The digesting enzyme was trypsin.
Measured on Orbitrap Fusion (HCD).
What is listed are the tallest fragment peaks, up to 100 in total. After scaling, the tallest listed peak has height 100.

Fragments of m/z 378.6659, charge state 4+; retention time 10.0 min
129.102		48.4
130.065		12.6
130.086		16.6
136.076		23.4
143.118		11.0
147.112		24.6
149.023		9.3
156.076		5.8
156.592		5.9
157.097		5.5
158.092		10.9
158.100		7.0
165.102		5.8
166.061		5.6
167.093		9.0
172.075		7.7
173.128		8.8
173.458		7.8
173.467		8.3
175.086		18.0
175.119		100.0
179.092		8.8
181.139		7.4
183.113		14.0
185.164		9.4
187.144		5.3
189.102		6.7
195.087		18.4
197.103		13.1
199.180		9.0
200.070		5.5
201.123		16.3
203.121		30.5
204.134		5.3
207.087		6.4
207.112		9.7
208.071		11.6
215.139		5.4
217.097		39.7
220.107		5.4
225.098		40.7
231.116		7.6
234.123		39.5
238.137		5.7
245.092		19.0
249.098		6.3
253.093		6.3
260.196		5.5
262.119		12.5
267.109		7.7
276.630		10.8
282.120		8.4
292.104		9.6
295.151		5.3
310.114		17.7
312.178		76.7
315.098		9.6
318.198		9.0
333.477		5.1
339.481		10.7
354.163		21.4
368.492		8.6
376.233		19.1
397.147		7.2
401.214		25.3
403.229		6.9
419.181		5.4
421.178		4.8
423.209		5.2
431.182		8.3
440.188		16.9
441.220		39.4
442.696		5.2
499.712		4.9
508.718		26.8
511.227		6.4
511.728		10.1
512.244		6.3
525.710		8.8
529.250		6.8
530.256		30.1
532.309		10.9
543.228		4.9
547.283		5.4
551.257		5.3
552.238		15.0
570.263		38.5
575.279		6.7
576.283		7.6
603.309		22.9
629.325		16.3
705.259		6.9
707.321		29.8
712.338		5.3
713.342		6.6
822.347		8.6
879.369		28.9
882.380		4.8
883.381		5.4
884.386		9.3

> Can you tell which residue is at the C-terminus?
Arginine, i.e. R.

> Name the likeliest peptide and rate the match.
FNFSHGDHEEHR
Reliability: 99%
Next best: none found

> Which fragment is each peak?
175.119 y1, 312.178 y2, 234.123 a2, 441.220 y3, 570.263 y4, 707.321 y5, 879.369 y7, 508.718 y8²⁺, 354.163 y5²⁺, 245.092 b2-NH3, 310.114 int(HGD), 440.188 y7²⁺, 552.238 y9²⁺, 262.119 b2, 158.092 y1-NH3, 276.630 y4-H2O²⁺, 339.481 y8³⁺, 368.492 y9³⁺, 822.347 y6, 282.120 int(SHG), 431.182 y7-H2O²⁺, 397.147 int(SHGD), 156.592 y2²⁺, 295.151 y2-NH3, 423.209 y3-H2O, 543.228 y9-H2O²⁺, 499.712 y8-H2O²⁺

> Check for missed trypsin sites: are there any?
It has none.

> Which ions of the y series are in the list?
y1, y2, y3, y4, y5, y6, y7, y8 and y9.